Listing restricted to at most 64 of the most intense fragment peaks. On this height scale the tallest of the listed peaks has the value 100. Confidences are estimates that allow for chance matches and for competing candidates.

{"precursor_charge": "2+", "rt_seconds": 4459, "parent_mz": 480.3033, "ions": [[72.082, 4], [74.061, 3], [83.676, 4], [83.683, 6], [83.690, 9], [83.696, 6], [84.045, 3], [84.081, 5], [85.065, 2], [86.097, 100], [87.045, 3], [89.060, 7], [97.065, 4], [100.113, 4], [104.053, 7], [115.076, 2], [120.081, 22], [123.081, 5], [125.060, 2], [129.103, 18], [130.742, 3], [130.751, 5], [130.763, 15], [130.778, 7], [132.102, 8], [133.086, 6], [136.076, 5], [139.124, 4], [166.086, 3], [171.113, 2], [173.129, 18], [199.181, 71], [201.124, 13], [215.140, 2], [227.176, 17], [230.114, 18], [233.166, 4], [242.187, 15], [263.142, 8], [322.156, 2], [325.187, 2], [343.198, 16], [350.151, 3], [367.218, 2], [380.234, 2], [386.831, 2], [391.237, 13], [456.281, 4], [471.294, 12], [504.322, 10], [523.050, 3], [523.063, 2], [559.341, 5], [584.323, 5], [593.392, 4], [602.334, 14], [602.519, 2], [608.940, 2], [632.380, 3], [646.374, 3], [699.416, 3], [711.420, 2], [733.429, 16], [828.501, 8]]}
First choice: LITQLKML (99%)
Molecular formula: C44H82N10O11S
Mass error: +3.7 ppm
Matched intensity: 59%
Bond coverage: 6 of 7
Protein: ATP synthase F(0) complex subunit 8 (MT-ATP8, P03928)
Residues: 22-29
Measured neutral mass: 958.592 Da
Annotation:
Imm-L/I 86.097
a2 199.181
internal TQ 230.114
b2 227.176
internal ITQ 343.198
y6 733.429
internal LK 242.187
y3 391.237
prec-H2O++ 471.294
y4 504.322
y1 132.102
b7 828.501
y2 263.142
Imm-M 104.053
Imm-K-NH3 84.081
b4 456.281
y5 632.380
Imm-T 74.061
Imm-Q-NH3 84.045
y6++ 367.218
internal IT 215.140
internal ITQ-H2O 325.187

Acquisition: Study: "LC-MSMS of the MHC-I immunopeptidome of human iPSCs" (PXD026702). Sample from Homo sapiens. The experiment did not involve protease digestion of the sample. Analysis was carried out on Q Exactive HF.